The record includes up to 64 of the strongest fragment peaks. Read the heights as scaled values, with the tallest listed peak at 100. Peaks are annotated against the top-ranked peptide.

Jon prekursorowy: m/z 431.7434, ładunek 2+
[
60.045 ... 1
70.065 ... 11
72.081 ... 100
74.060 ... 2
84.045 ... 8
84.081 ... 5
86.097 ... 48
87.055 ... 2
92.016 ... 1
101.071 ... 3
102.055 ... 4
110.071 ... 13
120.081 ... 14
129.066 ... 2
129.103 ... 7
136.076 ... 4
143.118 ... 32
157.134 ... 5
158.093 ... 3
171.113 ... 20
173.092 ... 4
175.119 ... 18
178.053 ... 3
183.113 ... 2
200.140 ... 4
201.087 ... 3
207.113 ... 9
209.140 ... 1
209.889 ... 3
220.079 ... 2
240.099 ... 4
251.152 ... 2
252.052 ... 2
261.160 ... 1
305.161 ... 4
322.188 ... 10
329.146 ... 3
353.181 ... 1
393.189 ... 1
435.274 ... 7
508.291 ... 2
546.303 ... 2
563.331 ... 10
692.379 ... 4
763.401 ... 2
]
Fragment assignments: {"V immonium": 72.081, "E-H2O immonium": 84.045, "L/I immonium": 86.097, "Q immonium": 101.071, "E immonium": 102.055, "F immonium": 120.081, "a(2)": 143.118, "y(1)-NH3": 158.093, "b(2)": 171.113, "AE-CO internal": 173.092, "y(1)": 175.119, "AE internal": 201.087, "LF internal": 261.160, "y(2)-NH3": 305.161, "y(2)": 322.188, "AEQ internal": 329.146, "y(3)": 435.274, "y(4)-NH3": 546.303, "y(4)": 563.331, "y(5)": 692.379}
Proposed peptide: VAEQLFR
Assignment confidence: high
Runners-up: -
Mods: none; Chemical formula: C39H63N11O11; Calculated mass: 861.4709 Da; Bond coverage: 5 of 6; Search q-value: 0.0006

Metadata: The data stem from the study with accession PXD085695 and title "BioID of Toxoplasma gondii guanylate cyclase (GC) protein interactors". The sample derives from Toxoplasma gondii RH. Conditions of this sample: strain: RH; material: tachyzoites (purified from human foreskin fibroblasts); treatment: biotin 160 µM; time: 18 h; medium: D10 medium on human foreskin fibroblasts; extract: streptavidin pull-down of biotinylated proteins, on-bead trypsin digest. The protease here was trypsin. The data come from Q Exactive.